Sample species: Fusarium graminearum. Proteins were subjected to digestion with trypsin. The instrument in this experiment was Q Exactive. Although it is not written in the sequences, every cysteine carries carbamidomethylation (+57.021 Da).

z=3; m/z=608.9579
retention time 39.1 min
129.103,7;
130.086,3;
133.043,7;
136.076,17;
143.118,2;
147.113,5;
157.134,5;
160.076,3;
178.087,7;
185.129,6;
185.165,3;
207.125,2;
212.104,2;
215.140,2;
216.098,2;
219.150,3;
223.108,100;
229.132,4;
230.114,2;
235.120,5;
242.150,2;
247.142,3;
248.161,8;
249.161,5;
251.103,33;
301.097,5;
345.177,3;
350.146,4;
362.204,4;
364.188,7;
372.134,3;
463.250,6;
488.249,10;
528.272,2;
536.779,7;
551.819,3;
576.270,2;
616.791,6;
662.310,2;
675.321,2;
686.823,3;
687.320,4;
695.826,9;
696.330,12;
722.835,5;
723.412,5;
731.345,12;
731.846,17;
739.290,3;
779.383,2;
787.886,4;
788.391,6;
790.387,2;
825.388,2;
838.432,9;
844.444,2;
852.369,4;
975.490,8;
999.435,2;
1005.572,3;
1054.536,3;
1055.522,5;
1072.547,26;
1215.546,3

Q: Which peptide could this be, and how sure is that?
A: SYLAGTCPHDLFTNTK, almost certain, 99%

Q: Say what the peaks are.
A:
- y1-18, 129.103
- y1-17, 130.086
- immonium C(cam), 133.043
- immonium Y, 136.076
- y1, 147.113
- internal LA-28, 157.134
- internal LA, 185.129
- internal PH-28, 207.125
- internal AGT-18, 212.104
- internal TN, 216.098
- a2, 223.108
- internal AGT, 230.114
- internal PH, 235.120
- internal LAG, 242.150
- y2, 248.161
- b2, 251.103
- y3-17, 345.177
- internal PHD, 350.146
- y3, 362.204
- b3, 364.188
- y4, 463.250
- y8(2+), 488.249
- y9(2+), 536.779
- y10(2+), 616.791
- y12-18(2+), 686.823
- y12-18(2+) M+1, 687.320
- y12(2+), 695.826
- y12(2+) M+1, 696.330
- y13-17(2+), 722.835
- y6, 723.412
- y13(2+), 731.345
- y13(2+) M+1, 731.846
- y14(2+), 787.886
- y14(2+) M+1, 788.391
- y7, 838.432
- y8, 975.490
- y9-18, 1054.536
- y9-17, 1055.522
- y9, 1072.547
- b11, 1215.546

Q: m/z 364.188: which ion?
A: m/z 364.188 is b3: the first 3 residues (SYL), charge 1+.

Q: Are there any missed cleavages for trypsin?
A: Missed cleavages: none.

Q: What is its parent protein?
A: Uncharacterized protein (FUG_LOCUS511667, A0A2H3HBU0, Gibberella zeae), residues 34 to 49.